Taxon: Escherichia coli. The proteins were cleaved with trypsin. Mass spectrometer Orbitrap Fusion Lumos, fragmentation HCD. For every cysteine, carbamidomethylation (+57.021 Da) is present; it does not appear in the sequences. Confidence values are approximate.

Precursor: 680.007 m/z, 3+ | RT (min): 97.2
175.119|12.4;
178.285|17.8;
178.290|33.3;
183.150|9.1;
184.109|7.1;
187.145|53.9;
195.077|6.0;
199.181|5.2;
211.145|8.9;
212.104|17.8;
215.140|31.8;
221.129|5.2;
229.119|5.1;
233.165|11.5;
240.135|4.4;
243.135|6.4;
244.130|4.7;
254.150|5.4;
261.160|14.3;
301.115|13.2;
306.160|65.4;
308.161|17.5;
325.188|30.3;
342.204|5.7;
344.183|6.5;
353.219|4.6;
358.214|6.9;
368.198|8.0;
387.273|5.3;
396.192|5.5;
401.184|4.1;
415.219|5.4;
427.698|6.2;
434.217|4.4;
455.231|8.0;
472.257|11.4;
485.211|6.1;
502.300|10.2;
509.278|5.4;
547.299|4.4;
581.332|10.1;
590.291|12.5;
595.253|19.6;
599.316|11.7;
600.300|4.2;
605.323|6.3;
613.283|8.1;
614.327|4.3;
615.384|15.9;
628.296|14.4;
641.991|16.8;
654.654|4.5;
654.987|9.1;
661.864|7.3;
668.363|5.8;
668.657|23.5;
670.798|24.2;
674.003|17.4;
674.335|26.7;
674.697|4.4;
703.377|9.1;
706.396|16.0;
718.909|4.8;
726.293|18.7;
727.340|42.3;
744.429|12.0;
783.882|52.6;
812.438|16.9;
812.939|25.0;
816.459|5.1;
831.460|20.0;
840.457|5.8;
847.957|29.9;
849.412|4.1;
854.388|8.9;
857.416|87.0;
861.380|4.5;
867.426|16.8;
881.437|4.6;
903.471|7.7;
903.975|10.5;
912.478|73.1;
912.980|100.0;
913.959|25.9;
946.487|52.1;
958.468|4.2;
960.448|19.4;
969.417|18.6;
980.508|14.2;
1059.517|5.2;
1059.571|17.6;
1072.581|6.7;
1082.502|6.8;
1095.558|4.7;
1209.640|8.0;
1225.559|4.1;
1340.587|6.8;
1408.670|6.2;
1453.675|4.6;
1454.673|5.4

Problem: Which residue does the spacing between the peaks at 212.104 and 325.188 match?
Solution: The peaks are 113.084 apart, matching leucine or isoleucine (L/I) with residue mass 113.084.

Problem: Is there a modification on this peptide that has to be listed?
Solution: Yes. Modification(s): methylation on E8.

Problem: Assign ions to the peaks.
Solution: 175.12: y1 | 306.16: y2 | 595.25: y5 | 726.29: y6 | 854.39: y7 | 427.70: y7++ | 969.42: y8 | 485.21: y8++ | 1082.50: y9 | 1225.56: y10 | 613.28: y10++ | 1340.59: y11 | 670.80: y11++ | 1453.68: y12 | 727.34: y12++ | 783.88: y13++ | 857.42: y14++ | 913.96: y15++ | 641.99: y16+++ | 212.10: b2 | 325.19: b3 | 472.26: b4 | 195.08: b2-NH3 | 308.16: b3-NH3 | 455.23: b4-NH3 | 184.11: a2 | 674.00: parent-H2O+++ | 674.34: parent-NH3+++ | 342.20: internal LLD | 358.21: internal PLF | 1454.67: y12 isotope

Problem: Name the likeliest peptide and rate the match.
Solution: NPLFLLDE(+14.02)IDKMSSDMR (prob. 0.90)